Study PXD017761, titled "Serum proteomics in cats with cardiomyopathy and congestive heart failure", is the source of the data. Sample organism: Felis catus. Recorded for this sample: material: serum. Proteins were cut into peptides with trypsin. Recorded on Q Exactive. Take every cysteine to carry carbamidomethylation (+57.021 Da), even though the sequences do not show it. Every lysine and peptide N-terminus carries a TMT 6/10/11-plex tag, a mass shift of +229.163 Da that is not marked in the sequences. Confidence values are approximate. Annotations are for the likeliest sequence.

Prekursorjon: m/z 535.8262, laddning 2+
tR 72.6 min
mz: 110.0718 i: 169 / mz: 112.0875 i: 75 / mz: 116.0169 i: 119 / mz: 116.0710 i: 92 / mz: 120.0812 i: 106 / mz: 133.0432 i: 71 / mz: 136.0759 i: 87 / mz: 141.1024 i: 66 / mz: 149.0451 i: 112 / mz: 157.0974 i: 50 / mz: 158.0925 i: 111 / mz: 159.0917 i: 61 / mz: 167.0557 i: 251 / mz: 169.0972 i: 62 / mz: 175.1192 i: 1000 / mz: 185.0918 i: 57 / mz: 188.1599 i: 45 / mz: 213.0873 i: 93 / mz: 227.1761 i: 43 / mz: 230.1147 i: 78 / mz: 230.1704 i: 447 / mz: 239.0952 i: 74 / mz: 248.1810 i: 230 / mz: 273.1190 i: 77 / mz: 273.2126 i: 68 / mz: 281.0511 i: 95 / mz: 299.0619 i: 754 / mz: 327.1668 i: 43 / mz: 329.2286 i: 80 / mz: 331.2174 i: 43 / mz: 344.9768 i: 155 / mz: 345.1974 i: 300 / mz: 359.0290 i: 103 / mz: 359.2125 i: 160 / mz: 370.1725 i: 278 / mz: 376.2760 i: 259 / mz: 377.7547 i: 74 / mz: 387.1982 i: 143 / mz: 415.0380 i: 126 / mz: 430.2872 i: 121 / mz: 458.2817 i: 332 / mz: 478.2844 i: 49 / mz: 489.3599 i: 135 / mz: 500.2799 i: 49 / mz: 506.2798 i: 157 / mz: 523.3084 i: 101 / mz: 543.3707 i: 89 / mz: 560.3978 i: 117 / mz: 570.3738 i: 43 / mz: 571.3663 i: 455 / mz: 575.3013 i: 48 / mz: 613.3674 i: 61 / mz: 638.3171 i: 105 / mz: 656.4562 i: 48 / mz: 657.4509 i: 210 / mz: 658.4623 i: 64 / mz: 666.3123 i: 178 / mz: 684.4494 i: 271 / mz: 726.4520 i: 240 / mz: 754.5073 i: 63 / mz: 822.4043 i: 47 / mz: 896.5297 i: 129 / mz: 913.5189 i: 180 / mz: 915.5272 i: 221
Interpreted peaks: y1 +R 175.1192, y3 +PD 387.1982, y4 +L 500.2799, y5 +L 613.3674, b2 +LD 458.2817, b3 +L 571.3663, b4 +L 684.4494, b6 +PD 896.5297, y1-NH3 158.0925, y2-NH3 273.1190, y3-NH3 370.1725, a2 430.2872, a3 543.3707, a4 656.4562, Imm-R-NH3 112.0875, tag ion 230.1704
Best hit: LDLLPDR [0.75] / DLLLPDR [0.15]
Measured neutral mass: 1069.638 Da